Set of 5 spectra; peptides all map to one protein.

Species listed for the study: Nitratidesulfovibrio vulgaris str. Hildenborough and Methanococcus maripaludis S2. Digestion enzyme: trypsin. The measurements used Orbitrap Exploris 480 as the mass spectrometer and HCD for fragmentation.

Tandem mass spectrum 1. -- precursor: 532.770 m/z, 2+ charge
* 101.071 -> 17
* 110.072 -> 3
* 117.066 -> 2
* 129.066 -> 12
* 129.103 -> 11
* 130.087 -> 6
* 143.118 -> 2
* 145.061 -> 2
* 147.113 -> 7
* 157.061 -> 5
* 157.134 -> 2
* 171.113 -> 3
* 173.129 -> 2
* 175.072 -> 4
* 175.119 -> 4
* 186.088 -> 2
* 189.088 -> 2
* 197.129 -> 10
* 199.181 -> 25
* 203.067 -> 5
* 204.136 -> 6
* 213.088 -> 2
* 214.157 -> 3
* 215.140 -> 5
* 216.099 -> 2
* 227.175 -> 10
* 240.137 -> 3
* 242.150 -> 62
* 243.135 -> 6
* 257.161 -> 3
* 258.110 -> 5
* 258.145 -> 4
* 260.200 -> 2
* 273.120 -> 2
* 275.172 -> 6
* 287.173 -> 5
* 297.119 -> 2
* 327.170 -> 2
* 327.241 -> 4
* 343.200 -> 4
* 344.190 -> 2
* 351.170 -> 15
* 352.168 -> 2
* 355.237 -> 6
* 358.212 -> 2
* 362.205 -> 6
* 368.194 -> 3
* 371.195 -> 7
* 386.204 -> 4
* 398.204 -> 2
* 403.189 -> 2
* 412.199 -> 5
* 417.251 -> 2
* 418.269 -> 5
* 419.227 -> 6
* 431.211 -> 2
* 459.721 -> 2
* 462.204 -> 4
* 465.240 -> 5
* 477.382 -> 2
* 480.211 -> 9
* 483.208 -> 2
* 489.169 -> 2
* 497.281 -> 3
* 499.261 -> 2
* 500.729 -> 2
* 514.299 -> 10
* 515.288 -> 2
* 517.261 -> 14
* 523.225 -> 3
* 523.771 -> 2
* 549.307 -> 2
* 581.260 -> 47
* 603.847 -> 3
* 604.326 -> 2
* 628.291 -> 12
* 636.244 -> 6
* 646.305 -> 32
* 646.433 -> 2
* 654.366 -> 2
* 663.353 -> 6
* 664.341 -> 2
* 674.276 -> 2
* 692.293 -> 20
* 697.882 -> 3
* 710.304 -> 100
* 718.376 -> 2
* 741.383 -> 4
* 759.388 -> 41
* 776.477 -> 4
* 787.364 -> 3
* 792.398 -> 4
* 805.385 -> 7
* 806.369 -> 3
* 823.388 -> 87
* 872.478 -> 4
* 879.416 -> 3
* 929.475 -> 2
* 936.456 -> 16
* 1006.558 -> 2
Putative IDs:
* GAIIETEM[Oxidation]GK: secure
Labelled peaks: 710.304 [y(6)] | 823.388 [y(7)] | 242.150 [b(3)] | 581.260 [y(5)] | 759.388 [y(7)-CH4SO] | 646.305 [y(6)-CH4SO] | 199.181 [internal-II-CO] | 692.293 [y(6)-H2O] | 101.071 [a(2)] | 351.170 [y(3)] | 517.261 [y(5)-CH4SO] | 129.066 [b(2)] | 129.103 [y(1)-H2O] | 227.175 [internal-II] | 480.211 [y(4)] | 147.113 [y(1)] | 805.385 [y(7)-H2O] | 243.135 [internal-IE] | 355.237 [b(4)] | 130.087 [y(1)-NH3] | 204.136 [y(2)] | 287.173 [y(3)-CH4SO] | 412.199 [y(7)²⁺] | 215.140 [internal-IE-CO] | 327.241 [a(4)] | 872.478 [y(8)-CH4SO] | 462.204 [y(4)-H2O] | 214.157 [a(3)] | 806.369 [y(7)-NH3] | 403.189 [y(7)-H2O²⁺] | 523.771 [precursor-H2O²⁺]
Probably mixed in: GAGSENMSALK (2+), giving 186.088 [b(3)] | 273.120 [b(4)] | 418.269 [y(4)] | 549.307 [y(5)] | 663.353 [y(6)] | 792.398 [y(7)]

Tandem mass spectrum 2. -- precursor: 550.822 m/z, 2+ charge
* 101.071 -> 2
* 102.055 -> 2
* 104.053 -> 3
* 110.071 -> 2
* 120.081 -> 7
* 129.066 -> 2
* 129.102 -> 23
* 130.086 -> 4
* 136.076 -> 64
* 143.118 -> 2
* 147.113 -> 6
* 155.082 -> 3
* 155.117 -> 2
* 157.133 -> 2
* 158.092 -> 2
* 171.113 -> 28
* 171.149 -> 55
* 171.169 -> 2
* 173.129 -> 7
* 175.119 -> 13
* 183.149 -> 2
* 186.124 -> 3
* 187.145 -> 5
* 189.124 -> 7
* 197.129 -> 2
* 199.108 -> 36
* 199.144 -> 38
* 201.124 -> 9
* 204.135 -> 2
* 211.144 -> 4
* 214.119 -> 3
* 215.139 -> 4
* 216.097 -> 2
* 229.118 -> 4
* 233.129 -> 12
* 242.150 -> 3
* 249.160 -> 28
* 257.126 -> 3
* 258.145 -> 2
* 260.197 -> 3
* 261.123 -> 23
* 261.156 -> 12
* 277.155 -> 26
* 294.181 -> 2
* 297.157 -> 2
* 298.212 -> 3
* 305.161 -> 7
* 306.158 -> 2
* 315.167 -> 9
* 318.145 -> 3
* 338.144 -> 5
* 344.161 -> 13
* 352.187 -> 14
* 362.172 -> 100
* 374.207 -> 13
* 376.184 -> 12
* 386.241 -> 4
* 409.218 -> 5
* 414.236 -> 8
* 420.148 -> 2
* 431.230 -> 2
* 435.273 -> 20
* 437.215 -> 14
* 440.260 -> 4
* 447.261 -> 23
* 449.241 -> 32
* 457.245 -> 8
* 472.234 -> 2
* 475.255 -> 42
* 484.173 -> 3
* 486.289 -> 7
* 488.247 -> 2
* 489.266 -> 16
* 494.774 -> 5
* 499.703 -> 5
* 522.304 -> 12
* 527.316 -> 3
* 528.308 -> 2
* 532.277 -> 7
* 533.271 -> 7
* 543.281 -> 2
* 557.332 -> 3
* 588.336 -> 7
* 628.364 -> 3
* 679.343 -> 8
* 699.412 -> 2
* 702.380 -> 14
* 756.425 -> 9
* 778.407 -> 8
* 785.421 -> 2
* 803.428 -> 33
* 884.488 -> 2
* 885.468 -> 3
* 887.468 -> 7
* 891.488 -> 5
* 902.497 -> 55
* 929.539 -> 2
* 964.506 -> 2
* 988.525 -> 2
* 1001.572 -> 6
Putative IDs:
* VVVTNVIDNK: secure
Labelled peaks: 171.149 [a(2)] | 902.497 [y(8)] | 199.144 [b(2)] | 803.428 [y(7)] | 129.102 [y(1)-H2O] | 489.266 [y(4)] | 702.380 [y(6)] | 376.184 [y(3)] | 261.156 [y(2)] | 315.167 [internal-VTN] | 414.236 [internal-VVTN] | 588.336 [y(5)] | 147.113 [y(1)] | 1001.572 [y(9)] | 130.086 [y(1)-NH3] | 298.212 [b(3)] | 885.468 [y(8)-NH3] | 884.488 [y(8)-H2O] | 297.157 [internal-VTN-H2O] | 785.421 [y(7)-H2O]
Probably mixed in: LTMGAAAPIEK (2+), giving 215.139 [b(2)] | 557.332 [y(5)] | 628.364 [y(6)] | 756.425 [y(8)] | 887.468 [y(9)]

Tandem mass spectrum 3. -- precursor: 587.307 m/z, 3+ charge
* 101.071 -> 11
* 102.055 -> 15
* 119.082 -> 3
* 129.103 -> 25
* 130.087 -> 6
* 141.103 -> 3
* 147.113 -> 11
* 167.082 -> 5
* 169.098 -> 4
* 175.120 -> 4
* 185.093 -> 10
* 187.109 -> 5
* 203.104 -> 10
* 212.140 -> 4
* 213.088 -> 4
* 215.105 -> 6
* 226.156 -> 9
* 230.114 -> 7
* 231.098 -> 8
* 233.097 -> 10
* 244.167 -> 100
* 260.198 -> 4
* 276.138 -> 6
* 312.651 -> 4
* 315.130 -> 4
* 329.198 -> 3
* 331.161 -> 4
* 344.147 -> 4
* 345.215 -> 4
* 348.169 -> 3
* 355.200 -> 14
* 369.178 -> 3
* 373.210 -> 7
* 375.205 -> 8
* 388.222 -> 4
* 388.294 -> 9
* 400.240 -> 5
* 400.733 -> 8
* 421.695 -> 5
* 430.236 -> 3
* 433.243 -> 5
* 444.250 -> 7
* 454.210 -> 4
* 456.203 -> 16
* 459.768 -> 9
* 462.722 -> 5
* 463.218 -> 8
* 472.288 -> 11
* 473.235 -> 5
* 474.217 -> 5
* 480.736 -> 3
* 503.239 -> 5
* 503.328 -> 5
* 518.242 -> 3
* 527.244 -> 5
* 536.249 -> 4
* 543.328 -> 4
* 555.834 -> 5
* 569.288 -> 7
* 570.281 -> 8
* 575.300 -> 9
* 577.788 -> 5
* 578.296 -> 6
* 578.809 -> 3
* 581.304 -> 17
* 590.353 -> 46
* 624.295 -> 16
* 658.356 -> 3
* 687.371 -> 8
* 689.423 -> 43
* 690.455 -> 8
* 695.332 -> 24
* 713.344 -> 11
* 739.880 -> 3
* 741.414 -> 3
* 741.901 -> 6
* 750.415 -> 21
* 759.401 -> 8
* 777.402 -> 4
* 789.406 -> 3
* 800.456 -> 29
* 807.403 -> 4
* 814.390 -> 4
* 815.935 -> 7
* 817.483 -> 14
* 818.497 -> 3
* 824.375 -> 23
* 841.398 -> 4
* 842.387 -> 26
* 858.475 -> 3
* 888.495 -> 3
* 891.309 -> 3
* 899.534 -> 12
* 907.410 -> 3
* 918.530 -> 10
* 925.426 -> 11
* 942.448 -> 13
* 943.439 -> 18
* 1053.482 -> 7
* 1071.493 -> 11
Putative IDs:
* EMGRPAAETQVSDKIK: secure
Labelled peaks: 590.353 [y(5)] | 689.423 [y(6)] | 800.456 [y(7)-NH3] | 842.387 [b(8)] | 129.103 [y(1)-H2O] | 695.332 [b(7)-H2O] | 824.375 [b(8)-H2O] | 750.415 [y(14)²⁺] | 943.439 [b(9)] | 581.304 [precursor-H2O³⁺] | 456.203 [b(4)-H2O] | 624.295 [b(6)-H2O] | 102.055 [a(1)] | 817.483 [y(7)] | 925.426 [b(9)-H2O] | 1071.493 [b(10)] | 147.113 [y(1)] | 713.344 [b(7)] | 101.071 [Imm-Q] | 203.104 [internal-ET-CO] | 233.097 [a(2)] | 918.530 [y(8)] | 459.768 [y(8)²⁺] | 388.294 [y(3)] | 463.218 [b(9)-H2O²⁺] | 400.733 [y(7)-NH3²⁺] | 231.098 [internal-ET] | 230.114 [internal-TQ] | 1053.482 [b(10)-H2O] | 444.250 [internal-SDKI] | 815.935 [y(15)²⁺] | 130.087 [y(1)-NH3] | 741.901 [y(14)-NH3²⁺] | 187.109 [internal-VS] | 400.240 [y(7)-H2O²⁺] | 421.695 [b(8)²⁺] | 527.244 [b(10)-H2O²⁺] | 474.217 [b(4)] | 260.198 [y(2)] | 807.403 [b(15)²⁺] | 331.161 [internal-SDK] | 814.390 [a(8)] | 312.651 [b(6)-H2O²⁺] | 213.088 [internal-ET-H2O] | 345.215 [y(6)²⁺] | 169.098 [internal-PA] | 536.249 [b(10)²⁺] | 141.103 [internal-PA-CO] | 348.169 [b(7)-H2O²⁺] | 741.414 [y(14)-H2O²⁺] | 369.178 [internal-PAAE]

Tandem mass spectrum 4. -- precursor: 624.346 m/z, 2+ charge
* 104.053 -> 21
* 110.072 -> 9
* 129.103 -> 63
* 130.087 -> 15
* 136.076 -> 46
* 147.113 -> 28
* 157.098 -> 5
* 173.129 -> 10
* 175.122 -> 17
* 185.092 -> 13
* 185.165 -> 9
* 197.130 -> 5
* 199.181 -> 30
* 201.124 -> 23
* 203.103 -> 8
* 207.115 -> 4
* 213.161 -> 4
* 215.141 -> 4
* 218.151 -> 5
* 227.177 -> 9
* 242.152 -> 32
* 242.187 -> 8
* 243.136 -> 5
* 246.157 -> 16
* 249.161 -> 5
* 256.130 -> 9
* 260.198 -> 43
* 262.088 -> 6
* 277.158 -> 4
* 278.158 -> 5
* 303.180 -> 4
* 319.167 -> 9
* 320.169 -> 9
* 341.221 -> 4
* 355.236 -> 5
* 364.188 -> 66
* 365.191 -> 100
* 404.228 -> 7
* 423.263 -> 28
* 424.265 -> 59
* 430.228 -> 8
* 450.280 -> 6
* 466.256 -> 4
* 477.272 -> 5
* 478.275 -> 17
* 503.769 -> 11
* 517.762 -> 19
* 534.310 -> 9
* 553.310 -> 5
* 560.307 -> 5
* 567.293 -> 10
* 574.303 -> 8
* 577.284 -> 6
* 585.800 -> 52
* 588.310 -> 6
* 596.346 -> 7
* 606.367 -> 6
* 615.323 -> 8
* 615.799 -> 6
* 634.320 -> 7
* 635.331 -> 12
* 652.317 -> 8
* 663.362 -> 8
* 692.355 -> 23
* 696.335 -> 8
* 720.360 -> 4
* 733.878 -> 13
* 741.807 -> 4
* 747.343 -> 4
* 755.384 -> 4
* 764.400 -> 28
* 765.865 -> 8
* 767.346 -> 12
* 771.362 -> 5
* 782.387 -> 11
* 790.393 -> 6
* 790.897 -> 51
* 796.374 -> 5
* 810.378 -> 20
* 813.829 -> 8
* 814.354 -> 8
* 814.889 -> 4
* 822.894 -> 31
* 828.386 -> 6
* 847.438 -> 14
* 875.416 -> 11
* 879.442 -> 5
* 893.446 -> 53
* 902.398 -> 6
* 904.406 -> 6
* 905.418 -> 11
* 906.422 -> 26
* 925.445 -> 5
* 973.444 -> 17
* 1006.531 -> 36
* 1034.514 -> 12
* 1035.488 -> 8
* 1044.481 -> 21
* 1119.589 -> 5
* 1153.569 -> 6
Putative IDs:
* GAIIETEMGKAK: probable
Labelled peaks: 129.103 [y(1)-H2O] | 893.446 [y(8)] | 1006.531 [y(9)] | 242.152 [b(3)] | 147.113 [y(1)] | 764.400 [y(7)] | 201.124 [y(2)-NH3] | 104.053 [Imm-M] | 130.087 [y(1)-NH3] | 503.769 [y(9)²⁺] | 534.310 [y(5)] | 560.307 [y(10)²⁺] | 218.151 [y(2)] | 355.236 [b(4)]
Probably mixed in: GGMGSGMMQMHDGEGPHR (3+), giving 466.256 [y(4)] | 652.317 [y(6)] | 767.346 [y(7)] | 904.406 [y(8)]

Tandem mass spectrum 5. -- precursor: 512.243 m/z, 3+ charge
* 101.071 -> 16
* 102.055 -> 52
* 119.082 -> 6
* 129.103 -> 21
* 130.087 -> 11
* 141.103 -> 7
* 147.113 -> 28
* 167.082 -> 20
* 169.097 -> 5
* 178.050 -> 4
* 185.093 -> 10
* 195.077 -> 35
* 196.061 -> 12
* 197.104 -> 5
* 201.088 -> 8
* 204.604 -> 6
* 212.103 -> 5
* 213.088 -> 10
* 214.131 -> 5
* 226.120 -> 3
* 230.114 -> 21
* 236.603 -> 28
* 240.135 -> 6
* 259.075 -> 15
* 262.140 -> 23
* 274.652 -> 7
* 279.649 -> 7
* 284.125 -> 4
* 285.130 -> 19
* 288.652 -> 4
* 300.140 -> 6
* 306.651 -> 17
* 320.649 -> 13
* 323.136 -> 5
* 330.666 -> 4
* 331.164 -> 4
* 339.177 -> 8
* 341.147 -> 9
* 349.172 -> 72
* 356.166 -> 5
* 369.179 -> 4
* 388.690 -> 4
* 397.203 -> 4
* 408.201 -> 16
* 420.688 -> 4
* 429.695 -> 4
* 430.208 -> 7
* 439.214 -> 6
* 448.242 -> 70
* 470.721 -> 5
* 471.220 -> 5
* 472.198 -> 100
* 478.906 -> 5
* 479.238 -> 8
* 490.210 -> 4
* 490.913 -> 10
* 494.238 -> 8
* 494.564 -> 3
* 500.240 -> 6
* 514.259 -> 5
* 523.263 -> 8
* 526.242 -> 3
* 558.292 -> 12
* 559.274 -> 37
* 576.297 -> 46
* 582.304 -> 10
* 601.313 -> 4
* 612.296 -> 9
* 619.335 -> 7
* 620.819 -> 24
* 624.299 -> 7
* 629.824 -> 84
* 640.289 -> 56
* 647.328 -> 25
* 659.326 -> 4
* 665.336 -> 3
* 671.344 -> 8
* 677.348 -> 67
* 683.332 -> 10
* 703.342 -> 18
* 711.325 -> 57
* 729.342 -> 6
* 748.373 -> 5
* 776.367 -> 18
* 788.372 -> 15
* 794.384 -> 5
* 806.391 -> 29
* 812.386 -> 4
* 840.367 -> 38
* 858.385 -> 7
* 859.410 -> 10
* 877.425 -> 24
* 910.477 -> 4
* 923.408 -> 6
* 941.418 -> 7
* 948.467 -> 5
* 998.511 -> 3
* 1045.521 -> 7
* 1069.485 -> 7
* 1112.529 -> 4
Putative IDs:
* EM[Oxidation]GRPAAETQVSDK: probable
Labelled peaks: 472.198 [b(4)-H2O] | 629.824 [y(12)²⁺] | 349.172 [y(3)] | 448.242 [y(4)] | 677.348 [y(6)] | 711.325 [b(7)-H2O] | 640.289 [b(6)-H2O] | 102.055 [a(1)] | 576.297 [y(5)] | 840.367 [b(8)-H2O] | 559.274 [y(5)-NH3] | 806.391 [y(7)] | 236.603 [b(4)-H2O²⁺] | 147.113 [y(1)] | 620.819 [y(12)-H2O²⁺] | 877.425 [y(8)] | 262.140 [y(2)] | 230.114 [internal-TQ] | 129.103 [y(1)-H2O] | 285.130 [b(5)-H2O²⁺] | 703.342 [y(13)²⁺] | 101.071 [Imm-Q] | 259.075 [b(2)-H2O] | 788.372 [y(7)-H2O] | 320.649 [b(6)-H2O²⁺] | 558.292 [y(5)-H2O] | 130.087 [y(1)-NH3] | 213.088 [b(2)-CH4SO] | 859.410 [y(8)-H2O] | 490.913 [precursor-CH4SO³⁺] | 201.088 [internal-AE] | 339.177 [y(6)²⁺] | 523.263 [y(10)²⁺] | 671.344 [y(13)-CH4SO²⁺] | 430.208 [y(8)-H2O²⁺] | 1045.521 [y(10)] | 279.649 [y(5)-H2O²⁺] | 858.385 [b(8)] | 1069.485 [b(10)-H2O] | 141.103 [internal-PA-CO] | 941.418 [b(9)-H2O] | 240.135 [internal-PAA] | 439.214 [y(8)²⁺] | 729.342 [b(7)] | 212.103 [internal-TQ-H2O] | 948.467 [y(9)] | 356.166 [b(7)-H2O²⁺] | 794.384 [b(8)-CH4SO] | 169.097 [internal-PA] | 514.259 [y(10)-H2O²⁺] | 214.131 [internal-GR] | 288.652 [y(5)²⁺] | 490.210 [b(4)] | 330.666 [y(6)-NH3²⁺] | 331.164 [y(3)-H2O] | 601.313 [y(11)²⁺] | 369.179 [internal-PAAE] | 420.688 [b(8)-H2O²⁺] | 429.695 [b(8)²⁺] | 665.336 [b(7)-CH4SO]

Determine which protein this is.
Small ribosomal subunit protein eS8 (rps8e, P61300, Methanococcus maripaludis).

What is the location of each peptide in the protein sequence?
EMGRPAAETQVSDK (27-40), EMGRPAAETQVSDKIK (27-42), VVVTNVIDNK (76-85), GAIIETEMGK (99-108), GAIIETEMGKAK (99-110).

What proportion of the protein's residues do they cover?
Sequence coverage is 30% (38 of 128 residues).